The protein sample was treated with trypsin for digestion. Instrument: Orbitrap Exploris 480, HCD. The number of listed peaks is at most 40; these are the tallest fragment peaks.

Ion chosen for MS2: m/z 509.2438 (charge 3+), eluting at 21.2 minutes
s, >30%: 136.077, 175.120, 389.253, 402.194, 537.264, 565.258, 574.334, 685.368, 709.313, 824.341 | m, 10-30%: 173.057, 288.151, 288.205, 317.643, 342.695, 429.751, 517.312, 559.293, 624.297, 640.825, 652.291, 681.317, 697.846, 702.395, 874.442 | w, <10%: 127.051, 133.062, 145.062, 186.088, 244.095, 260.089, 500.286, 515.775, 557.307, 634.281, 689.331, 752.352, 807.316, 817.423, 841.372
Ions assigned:
* 175.120 = y1
* 288.205 = y2
* 389.253 = y3
* 517.312 = y4
* 574.334 = y5
* 702.395 = y6
* 817.423 = y7
* 874.442 = y8
* 288.151 = b2
* 402.194 = b3
* 565.258 = b4
* 652.291 = b5
* 709.313 = b6
* 824.341 = b7
* 500.286 = y4-NH3
* 557.307 = y5-NH3
* 685.368 = y6-NH3
* 342.695 = y6-H2O^2
* 634.281 = b5-H2O
* 317.643 = b5-H2O^2
* 807.316 = b7-NH3
* 537.264 = a4
* 624.297 = a5
* 681.317 = a6
* 127.051 = int(SG-H2O)
* 145.062 = int(SG)
* 173.057 = int(GD)
* 186.088 = int(QG)
* 244.095 = int(DQ)
* 260.089 = int(SGD)
* 136.077 = immonium Y
Likeliest peptide: RMNYSGDQGQTIR
Assignment confidence: very strong
Close rivals: -
Modified residues: none; Chemical formula: C61H100N22O22S; Explained intensity: 87%; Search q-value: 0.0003; Cleavage: one end was not made by the enzyme; Residues whose order the peaks leave open: R1-M2